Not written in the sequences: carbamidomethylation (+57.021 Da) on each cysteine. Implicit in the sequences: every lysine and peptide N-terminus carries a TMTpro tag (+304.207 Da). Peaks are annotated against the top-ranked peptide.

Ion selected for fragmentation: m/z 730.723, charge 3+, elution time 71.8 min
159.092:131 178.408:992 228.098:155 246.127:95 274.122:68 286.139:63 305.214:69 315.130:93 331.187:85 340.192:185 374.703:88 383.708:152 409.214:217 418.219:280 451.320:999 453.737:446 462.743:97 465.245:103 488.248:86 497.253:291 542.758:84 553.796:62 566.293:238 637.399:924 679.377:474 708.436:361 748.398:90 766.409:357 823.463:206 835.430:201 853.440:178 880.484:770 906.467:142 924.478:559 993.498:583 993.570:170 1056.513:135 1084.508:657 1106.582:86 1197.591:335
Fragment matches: 159.09 = W immonium, 246.13 = internal-CL-CO, 274.12 = internal-CL, 286.14 = internal-IGD, 305.21 = intact tag, 451.32 = y1, 465.25 = b1, 566.29 = b2, 637.40 = y2, 679.38 = b3, 708.44 = y3, 748.40 = b4-H2O, 766.41 = b4, 823.46 = y4, 835.43 = b5-H2O, 853.44 = b5, 880.48 = y5, 906.47 = b6-H2O, 924.48 = b6, 993.57 = y6, 1056.51 = a7, 1084.51 = b7, 1197.59 = b8
Top candidate: CTLSSACLIGDAWK (confidence 99%)
Modifications: only the fixed ones; Chemical formula: C83[13C]14H158N20[15N]4O28S2; Cleavages seen: 13 of 13; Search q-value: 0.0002; Source protein: tRNA (34-2'-O)-methyltransferase regulator WDR6 (WDR6, Q9NNW5); Taxon: Homo sapiens

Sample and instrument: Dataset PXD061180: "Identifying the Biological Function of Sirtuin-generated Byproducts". The sample material stems from Homo sapiens. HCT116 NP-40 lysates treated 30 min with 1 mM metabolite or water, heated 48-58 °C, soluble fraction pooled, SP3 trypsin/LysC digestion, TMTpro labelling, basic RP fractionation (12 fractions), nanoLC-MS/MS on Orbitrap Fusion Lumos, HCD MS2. Sample details: strain: HCT116; material: cell lysate; extract: soluble fraction after 48-58 °C heat gradient; multiplexed treatments: water control, O-acetyl-ADP-ribose, ADP-ribose, nicotinamide, NAD, AMP (1 mM each). For digestion, trypsin was used. Measured on Orbitrap Fusion Lumos (HCD).